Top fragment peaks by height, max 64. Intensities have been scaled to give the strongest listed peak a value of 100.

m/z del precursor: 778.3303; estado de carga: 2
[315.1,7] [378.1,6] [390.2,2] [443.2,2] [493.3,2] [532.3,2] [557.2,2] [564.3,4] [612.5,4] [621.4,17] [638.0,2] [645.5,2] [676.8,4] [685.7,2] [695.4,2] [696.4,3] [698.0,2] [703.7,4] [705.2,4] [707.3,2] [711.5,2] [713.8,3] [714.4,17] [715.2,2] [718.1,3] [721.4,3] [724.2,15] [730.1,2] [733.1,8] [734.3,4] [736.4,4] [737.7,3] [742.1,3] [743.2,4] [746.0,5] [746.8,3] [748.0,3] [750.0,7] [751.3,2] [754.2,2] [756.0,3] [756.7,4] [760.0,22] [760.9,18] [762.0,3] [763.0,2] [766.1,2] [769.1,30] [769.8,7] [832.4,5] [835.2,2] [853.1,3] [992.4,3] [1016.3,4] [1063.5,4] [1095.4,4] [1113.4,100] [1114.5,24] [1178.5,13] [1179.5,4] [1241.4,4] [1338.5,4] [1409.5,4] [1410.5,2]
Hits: {"GAGEKPYEC(cam)ADC(cam)AK": "high, 99%"}
Modifications: carbamidomethylation on C9 and carbamidomethylation on C12; Chemical formula: C63H98N18O24S2; Precursor mass error: +1.1 ppm; Intensity explained: 60%; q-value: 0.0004; Residues whose order the peaks leave open: G1-A2, G3-E4, Y7-E8, A13-K14
Peak identities:
[315.1,7] [b4] [378.1,6] [y3] [390.2,2] [?] [443.2,2] [b5] [493.3,2] [y4] [532.3,2] [?] [557.2,2] [?] [564.3,4] [y5] [612.5,4] [?] [621.4,17] [y10++] [638.0,2] [?] [645.5,2] [?] [676.8,4] [?] [685.7,2] [?] [695.4,2] [?] [696.4,3] [?] [698.0,2] [?] [703.7,4] [?] [705.2,4] [?] [707.3,2] [y6-NH3] [711.5,2] [?] [713.8,3] [?] [714.4,17] [y12++] [715.2,2] [?] [718.1,3] [?] [721.4,3] [?] [724.2,15] [y6] [730.1,2] [?] [733.1,8] [?] [734.3,4] [?] [736.4,4] [?] [737.7,3] [?] [742.1,3] [?] [743.2,4] [?] [746.0,5] [?] [746.8,3] [?] [748.0,3] [?] [750.0,7] [?] [751.3,2] [?] [754.2,2] [?] [756.0,3] [?] [756.7,4] [?] [760.0,22] [?] [760.9,18] [?] [762.0,3] [?] [763.0,2] [?] [766.1,2] [?] [769.1,30] [p-H2O++] [769.8,7] [?] [832.4,5] [b8] [835.2,2] [?] [853.1,3] [?] [992.4,3] [b9] [1016.3,4] [y8] [1063.5,4] [b10] [1095.4,4] [y9-H2O] [1113.4,100] [y9] [1114.5,24] [y9 isotope] [1178.5,13] [b11] [1179.5,4] [b11 isotope] [1241.4,4] [?] [1338.5,4] [b12] [1409.5,4] [?] [1410.5,2] [?]

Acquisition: Conditions of this sample: run type: standard; material: synthetic tryptic peptide pool. Note that the data were acquired on Orbitrap Fusion ETD with CID fragmentation. Expect fragment mass errors of up to 0.5 m/z. Material: synthetic peptides.